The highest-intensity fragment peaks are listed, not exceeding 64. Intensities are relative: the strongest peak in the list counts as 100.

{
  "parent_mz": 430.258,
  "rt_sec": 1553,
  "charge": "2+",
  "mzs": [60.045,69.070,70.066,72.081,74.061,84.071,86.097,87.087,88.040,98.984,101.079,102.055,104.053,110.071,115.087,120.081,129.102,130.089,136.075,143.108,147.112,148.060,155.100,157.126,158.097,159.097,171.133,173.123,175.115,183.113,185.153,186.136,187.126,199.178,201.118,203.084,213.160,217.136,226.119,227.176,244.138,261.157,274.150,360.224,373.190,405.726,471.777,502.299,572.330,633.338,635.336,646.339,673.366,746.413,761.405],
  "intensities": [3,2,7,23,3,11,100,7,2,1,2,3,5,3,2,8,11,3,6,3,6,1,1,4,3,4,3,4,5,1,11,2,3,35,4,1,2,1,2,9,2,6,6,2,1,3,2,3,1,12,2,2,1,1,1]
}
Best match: LIMAAVNK [very strong, 99%]
Modifications: none | Chemical formula: C38H70N10O10S | Share of listed intensity explained: 62% | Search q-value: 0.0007 | Order not fixed by the main ion series: none
Marked peaks: 86.097 immonium L/I; 199.178 a2; 72.081 immonium V; 633.338 y6; 129.102 y1-H2O; 227.176 b2; 261.157 y2; 147.112 y1; 104.053 immonium M; 502.299 y5; 360.224 y3; 373.190 int(MAAV); 746.413 y7; 203.084 int(MA)

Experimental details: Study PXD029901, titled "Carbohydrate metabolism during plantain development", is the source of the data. Organism: Musa AAB Group. Fruit pulp proteomes of two plantain banana cultivars were followed from bunch emergence to maturity to study starch and sugar synthesis and breakdown. Five plants per cultivar were sampled repeatedly, one fruit per plant, at successive weeks after bunch emergence (6 to 12 weeks analysed by proteomics), combined with metabolite quantification and flux modelling. Sample conditions: material: fruit pulp; extract: phenol extraction, ammonium acetate precipitation, tryptic digest. Digested with trypsin. Which instrument? Q Exactive.